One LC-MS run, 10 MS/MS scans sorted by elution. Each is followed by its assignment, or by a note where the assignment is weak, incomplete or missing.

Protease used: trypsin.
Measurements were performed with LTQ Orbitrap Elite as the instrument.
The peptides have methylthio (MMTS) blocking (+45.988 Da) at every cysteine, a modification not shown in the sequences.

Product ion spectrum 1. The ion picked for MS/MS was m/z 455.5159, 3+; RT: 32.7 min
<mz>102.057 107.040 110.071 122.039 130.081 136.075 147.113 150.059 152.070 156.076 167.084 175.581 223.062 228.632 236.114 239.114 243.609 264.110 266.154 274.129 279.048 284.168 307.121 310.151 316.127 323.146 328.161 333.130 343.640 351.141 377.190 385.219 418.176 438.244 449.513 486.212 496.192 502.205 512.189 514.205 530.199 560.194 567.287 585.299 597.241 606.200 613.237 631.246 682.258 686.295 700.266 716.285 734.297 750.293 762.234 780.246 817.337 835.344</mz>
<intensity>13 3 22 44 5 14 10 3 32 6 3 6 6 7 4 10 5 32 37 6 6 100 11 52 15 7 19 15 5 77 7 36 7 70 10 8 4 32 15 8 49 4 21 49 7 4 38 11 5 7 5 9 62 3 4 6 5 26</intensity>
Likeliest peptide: (+27.99)-HNSYTCEATHK
Confidence in the match: high
Theoretical neutral mass: 1363.5285 Da
Cleavages seen: 7 of 10
Identified fragments: 110.071 -> immonium H | 136.075 -> immonium Y | 147.113 -> y1 | 228.632 -> y4++ | 239.114 -> TH internal | 279.048 -> CE internal | 284.168 -> y2 | 307.121 -> b5-H2O++ | 310.151 -> ATH internal | 316.127 -> b5++ | 385.219 -> y3 | 418.176 -> y7++ | 438.244 -> y4-H2O | 449.513 -> parent-H2O+++ | 502.205 -> a4 | 512.189 -> b4-H2O | 530.199 -> b4 | 567.287 -> y5-H2O | 585.299 -> y5 | 613.237 -> b5-H2O | 631.246 -> b5 | 716.285 -> y6-H2O | 734.297 -> y6 | 762.234 -> b6-H2O | 780.246 -> b6 | 817.337 -> y7-H2O | 835.344 -> y7

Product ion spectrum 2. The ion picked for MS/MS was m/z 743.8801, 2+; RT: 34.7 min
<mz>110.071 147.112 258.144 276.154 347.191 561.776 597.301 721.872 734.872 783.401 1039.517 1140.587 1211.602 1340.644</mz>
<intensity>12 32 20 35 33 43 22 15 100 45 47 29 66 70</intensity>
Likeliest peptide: unidentified

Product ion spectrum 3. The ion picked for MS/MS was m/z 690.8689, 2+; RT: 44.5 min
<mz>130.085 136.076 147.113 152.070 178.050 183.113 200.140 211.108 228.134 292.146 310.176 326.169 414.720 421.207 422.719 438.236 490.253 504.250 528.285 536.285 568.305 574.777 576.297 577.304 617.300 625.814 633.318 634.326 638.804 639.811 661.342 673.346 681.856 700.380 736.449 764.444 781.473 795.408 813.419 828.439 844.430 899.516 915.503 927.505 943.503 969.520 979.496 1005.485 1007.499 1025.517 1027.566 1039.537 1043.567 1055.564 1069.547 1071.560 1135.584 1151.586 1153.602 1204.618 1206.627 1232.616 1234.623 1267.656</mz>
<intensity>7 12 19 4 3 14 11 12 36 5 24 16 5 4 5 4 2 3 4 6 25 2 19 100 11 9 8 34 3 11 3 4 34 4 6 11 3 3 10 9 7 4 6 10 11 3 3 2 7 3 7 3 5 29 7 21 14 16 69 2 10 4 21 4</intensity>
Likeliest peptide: no confident match

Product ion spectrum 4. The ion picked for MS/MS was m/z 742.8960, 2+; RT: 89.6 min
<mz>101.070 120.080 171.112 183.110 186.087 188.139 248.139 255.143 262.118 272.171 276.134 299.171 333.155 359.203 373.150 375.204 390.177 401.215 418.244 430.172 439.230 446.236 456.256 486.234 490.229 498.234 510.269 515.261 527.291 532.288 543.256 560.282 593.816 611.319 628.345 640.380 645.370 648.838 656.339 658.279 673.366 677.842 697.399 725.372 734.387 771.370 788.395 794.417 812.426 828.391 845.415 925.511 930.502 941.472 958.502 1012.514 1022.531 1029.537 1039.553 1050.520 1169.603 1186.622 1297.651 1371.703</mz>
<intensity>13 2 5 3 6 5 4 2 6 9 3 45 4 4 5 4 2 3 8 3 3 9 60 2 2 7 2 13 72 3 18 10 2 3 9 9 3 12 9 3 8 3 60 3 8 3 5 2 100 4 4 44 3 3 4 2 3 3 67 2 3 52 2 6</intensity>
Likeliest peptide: LGQFNLDGIAP(+15.99)APR
Confidence in the match: low
Identified fragments: 101.070 -> immonium Q | 120.080 -> immonium F | 171.112 -> b2 | 186.087 -> GQ internal | 248.139 -> QF-CO internal | 255.143 -> y2-NH3 | 262.118 -> FN internal | 272.171 -> y2 | 276.134 -> QF internal | 299.171 -> b3 | 333.155 -> GQF internal | 375.204 -> FNL internal | 390.177 -> QFN internal | 418.244 -> a4 | 439.230 -> y4-NH3 | 446.236 -> b4 | 456.256 -> y4 | 490.229 -> FNLD internal | 510.269 -> y5-NH3 | 527.291 -> y5 | 532.288 -> a5 | 543.256 -> b5-NH3 | 560.282 -> b5 | 593.816 -> y11++ | 640.380 -> y6 | 645.370 -> a6 | 648.838 -> y12-H2O++ | 656.339 -> b6-NH3 | 673.366 -> b6 | 677.842 -> y13-NH3++ | 697.399 -> y7 | 734.387 -> parent-NH3++ | 771.370 -> b7-NH3 | 788.395 -> b7 | 794.417 -> y8-H2O | 812.426 -> y8 | 828.391 -> b8-NH3 | 845.415 -> b8 | 925.511 -> y9 | 930.502 -> a9 | 941.472 -> b9-NH3 | 958.502 -> b9 | 1012.514 -> b10-NH3 | 1022.531 -> y10-NH3 | 1029.537 -> b10 | 1039.553 -> y10 | 1169.603 -> y11-NH3 | 1186.622 -> y11 | 1297.651 -> y12-NH3 | 1371.703 -> y13

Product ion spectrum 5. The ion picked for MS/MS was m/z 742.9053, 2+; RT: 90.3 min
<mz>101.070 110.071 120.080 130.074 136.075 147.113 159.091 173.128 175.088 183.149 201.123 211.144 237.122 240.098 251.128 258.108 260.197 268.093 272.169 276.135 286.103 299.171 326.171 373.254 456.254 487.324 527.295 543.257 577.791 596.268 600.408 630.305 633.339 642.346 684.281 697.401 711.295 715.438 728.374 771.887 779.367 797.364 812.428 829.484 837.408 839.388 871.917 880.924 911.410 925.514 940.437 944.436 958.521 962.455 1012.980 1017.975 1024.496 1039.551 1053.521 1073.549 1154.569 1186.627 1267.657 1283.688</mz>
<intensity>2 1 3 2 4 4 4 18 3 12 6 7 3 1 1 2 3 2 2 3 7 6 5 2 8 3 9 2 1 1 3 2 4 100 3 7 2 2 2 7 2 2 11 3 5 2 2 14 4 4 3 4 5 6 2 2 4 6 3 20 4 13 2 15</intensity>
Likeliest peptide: TVPLDENDINLLK selected as M+1
Confidence in the match: very high
Theoretical neutral mass: 1482.7930 Da
Cleavages seen: 10 of 12
Identified fragments: 147.113 -> y1 | 173.128 -> a2 | 183.149 -> PL-CO internal | 201.123 -> b2 | 211.144 -> PL internal | 260.197 -> y2 | 326.171 -> PLD internal | 487.324 -> y4 | 600.408 -> y5 | 633.339 -> y11-H2O++ | 642.346 -> y11++ | 684.281 -> PLDEND internal | 715.438 -> y6 | 829.484 -> y7 | 958.521 -> y8 | 1073.549 -> y9 | 1186.627 -> y10 | 1283.688 -> y11

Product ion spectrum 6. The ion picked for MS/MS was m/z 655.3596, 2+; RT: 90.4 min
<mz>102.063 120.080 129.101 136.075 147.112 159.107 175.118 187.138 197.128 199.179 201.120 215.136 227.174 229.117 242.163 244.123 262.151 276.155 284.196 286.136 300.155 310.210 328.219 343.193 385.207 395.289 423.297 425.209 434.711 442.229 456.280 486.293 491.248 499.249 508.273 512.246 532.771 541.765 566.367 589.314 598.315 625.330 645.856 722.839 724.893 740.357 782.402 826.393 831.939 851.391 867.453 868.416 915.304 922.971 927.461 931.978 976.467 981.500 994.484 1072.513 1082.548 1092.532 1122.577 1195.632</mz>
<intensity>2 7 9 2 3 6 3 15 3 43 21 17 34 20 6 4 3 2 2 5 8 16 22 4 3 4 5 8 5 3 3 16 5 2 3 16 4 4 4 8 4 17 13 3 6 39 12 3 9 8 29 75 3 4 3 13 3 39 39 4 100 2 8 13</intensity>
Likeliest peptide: ILTLQDLSYSR selected as M+1
Confidence in the match: high
Theoretical neutral mass: 1307.7085 Da
Cleavages seen: 10 of 10
Identified fragments: 136.075 -> immonium Y | 175.118 -> y1 | 199.179 -> a2 | 227.174 -> b2 | 229.117 -> DL internal | 262.151 -> y2 | 310.210 -> b3-H2O | 328.219 -> b3 | 423.297 -> b4-H2O | 425.209 -> y3 | 434.711 -> y7++ | 456.280 -> LTLQ internal | 491.248 -> y8++ | 512.246 -> y4 | 532.771 -> y9-H2O++ | 589.314 -> y10-H2O++ | 598.315 -> y10++ | 625.330 -> y5 | 645.856 -> parent-H2O++ | 740.357 -> y6 | 851.391 -> y7-NH3 | 868.416 -> y7 | 981.500 -> y8 | 1082.548 -> y9 | 1195.632 -> y10

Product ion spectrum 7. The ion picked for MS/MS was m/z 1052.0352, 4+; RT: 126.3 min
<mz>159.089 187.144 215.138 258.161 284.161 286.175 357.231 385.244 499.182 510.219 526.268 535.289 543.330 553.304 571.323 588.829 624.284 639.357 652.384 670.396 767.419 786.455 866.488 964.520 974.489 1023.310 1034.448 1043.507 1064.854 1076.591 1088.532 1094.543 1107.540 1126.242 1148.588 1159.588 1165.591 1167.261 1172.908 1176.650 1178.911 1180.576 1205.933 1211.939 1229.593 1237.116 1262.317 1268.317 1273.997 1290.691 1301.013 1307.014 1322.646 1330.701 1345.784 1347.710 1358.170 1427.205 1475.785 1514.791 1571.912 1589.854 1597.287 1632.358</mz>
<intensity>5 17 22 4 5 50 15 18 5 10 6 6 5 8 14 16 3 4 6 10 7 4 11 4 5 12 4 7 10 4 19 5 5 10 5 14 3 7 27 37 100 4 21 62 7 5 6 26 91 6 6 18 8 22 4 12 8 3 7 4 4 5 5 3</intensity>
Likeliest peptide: TLAVWVGTLAGGILHHTTYTYNNMNGAGNPNVVQNIQHK selected as M+1
Confidence in the match: low
Lower-ranked matches: TLAVWVGTLAGGILHHTTYTYNNMN(+0.98)GAGNPNVVQNIQHK [very low]; TLAVWVGTLAGGILHHTTYTYNN(+0.98)MNGAGNPNVVQNIQHK [very low]; TLAVWVGTLAGGILHHTTYTYN(+0.98)NMNGAGNPNVVQNIQHK [very low]
Either deamidation, or the instrument picked a heavier isotope.
Identified fragments (top candidate): 159.089 -> immonium W | 187.144 -> a2 | 215.138 -> b2 | 286.175 -> b3 | 385.244 -> b4 | 543.330 -> a5 | 553.304 -> b5-H2O | 571.323 -> b5 | 588.829 -> y10++ | 639.357 -> y5 | 652.384 -> b6-H2O | 670.396 -> b6 | 767.419 -> y6 | 866.488 -> y7 | 1064.854 -> y29+++ | 1088.532 -> y30+++ | 1126.242 -> y31+++ | 1176.650 -> y10 | 1178.911 -> y33+++ | 1211.939 -> y34+++ | 1290.691 -> y11 | 1330.701 -> y12-NH3 | 1347.710 -> y12 | 1475.785 -> y14

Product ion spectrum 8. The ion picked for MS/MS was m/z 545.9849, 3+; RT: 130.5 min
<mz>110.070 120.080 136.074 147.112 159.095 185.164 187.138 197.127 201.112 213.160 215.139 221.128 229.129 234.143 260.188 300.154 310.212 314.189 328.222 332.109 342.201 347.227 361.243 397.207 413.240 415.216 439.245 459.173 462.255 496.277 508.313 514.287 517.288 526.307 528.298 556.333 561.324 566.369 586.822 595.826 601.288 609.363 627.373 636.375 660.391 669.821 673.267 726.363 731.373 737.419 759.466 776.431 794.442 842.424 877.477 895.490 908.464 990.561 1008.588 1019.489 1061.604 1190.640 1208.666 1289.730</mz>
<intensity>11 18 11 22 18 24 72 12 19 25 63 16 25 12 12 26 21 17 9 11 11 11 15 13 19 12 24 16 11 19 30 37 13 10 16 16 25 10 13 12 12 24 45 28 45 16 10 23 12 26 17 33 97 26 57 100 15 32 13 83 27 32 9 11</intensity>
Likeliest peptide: ITLVEALTGTQFTLK selected as M+1
Confidence in the match: very high
Theoretical neutral mass: 1633.9291 Da
Cleavages seen: 12 of 14
Identified fragments: 120.080 -> immonium F | 147.112 -> y1 | 185.164 -> LV-CO internal | 197.127 -> b2-H2O | 213.160 -> LV internal | 215.139 -> b2 | 300.154 -> VEA internal | 310.212 -> b3-H2O | 328.222 -> b3 | 342.201 -> LVE internal | 361.243 -> y3 | 413.240 -> LVEA internal | 415.216 -> EALT internal | 439.245 -> y8-H2O++ | 496.277 -> y9-NH3++ | 508.313 -> y4 | 556.333 -> b5 | 595.826 -> y11-H2O++ | 609.363 -> b6-H2O | 627.373 -> b6 | 636.375 -> y5 | 737.419 -> y6 | 776.431 -> y7-H2O | 794.442 -> y7 | 877.477 -> y8-H2O | 895.490 -> y8 | 990.561 -> y9-H2O | 1008.588 -> y9 | 1061.604 -> y10-H2O | 1190.640 -> y11-H2O | 1208.666 -> y11 | 1289.730 -> y12-H2O

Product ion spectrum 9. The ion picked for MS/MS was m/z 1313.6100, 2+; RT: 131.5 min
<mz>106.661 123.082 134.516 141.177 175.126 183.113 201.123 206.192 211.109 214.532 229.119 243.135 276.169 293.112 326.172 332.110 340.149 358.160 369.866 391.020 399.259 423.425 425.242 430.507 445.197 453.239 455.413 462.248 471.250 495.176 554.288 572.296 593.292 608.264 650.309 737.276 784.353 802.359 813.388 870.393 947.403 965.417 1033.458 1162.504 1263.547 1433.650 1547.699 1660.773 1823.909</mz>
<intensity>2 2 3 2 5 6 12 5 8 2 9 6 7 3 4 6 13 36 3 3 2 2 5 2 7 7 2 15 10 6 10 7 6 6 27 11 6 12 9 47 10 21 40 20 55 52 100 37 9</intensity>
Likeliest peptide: EVEITDDYINGLTEYGYGMWTR selected as M+1
Confidence in the match: high
Theoretical neutral mass: 2624.1741 Da
Cleavages seen: 16 of 21
Identified fragments: 201.123 -> a2 | 211.109 -> b2-H2O | 229.119 -> b2 | 243.135 -> EI internal | 276.169 -> y2 | 293.112 -> EY internal | 332.110 -> TDD internal | 340.149 -> b3-H2O | 358.160 -> b3 | 445.197 -> ITDD internal | 453.239 -> b4-H2O | 462.248 -> y3 | 471.250 -> b4 | 495.176 -> TDDY internal | 554.288 -> b5-H2O | 572.296 -> b5 | 593.292 -> y4 | 650.309 -> y5 | 802.359 -> b7 | 870.393 -> y7 | 947.403 -> b8-H2O | 965.417 -> b8 | 1033.458 -> y8 | 1162.504 -> y9 | 1263.547 -> y10 | 1433.650 -> y12 | 1547.699 -> y13 | 1660.773 -> y14

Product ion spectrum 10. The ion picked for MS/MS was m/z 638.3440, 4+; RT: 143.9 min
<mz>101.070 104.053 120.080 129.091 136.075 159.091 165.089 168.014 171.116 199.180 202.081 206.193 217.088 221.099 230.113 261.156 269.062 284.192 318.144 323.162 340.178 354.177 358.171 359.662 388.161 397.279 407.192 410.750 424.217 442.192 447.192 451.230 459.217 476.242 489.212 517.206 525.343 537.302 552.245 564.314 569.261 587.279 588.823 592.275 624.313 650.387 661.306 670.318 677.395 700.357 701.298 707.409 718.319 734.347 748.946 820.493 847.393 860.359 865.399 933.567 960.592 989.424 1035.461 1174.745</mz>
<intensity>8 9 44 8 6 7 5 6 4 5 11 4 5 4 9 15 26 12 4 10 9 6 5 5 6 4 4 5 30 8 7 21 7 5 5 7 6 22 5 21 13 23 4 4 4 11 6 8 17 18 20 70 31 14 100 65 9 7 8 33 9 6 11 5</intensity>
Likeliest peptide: QTQTQMFSTPPQQLILGIIYNK selected as M+1
Confidence in the match: very high
Theoretical neutral mass: 2548.3359 Da
Cleavages seen: 12 of 21
Identified fragments: 101.070 -> a1 | 104.053 -> immonium M | 120.080 -> immonium F | 136.075 -> immonium Y | 230.113 -> b2 | 261.156 -> y2 | 354.177 -> PQQ internal | 358.171 -> b3 | 397.279 -> LILG internal | 407.192 -> y3-NH3 | 410.750 -> y7++ | 424.217 -> y3 | 442.192 -> b4-NH3 | 451.230 -> PPQQ internal | 459.217 -> b4 | 489.212 -> QTQM internal | 537.302 -> y4 | 564.314 -> PPQQL internal | 569.261 -> b5-H2O | 587.279 -> b5 | 650.387 -> y5 | 677.395 -> PPQQLI internal | 701.298 -> b6-NH3 | 707.409 -> y6 | 718.319 -> b6 | 748.946 -> y13++ | 820.493 -> y7 | 1035.461 -> b9-H2O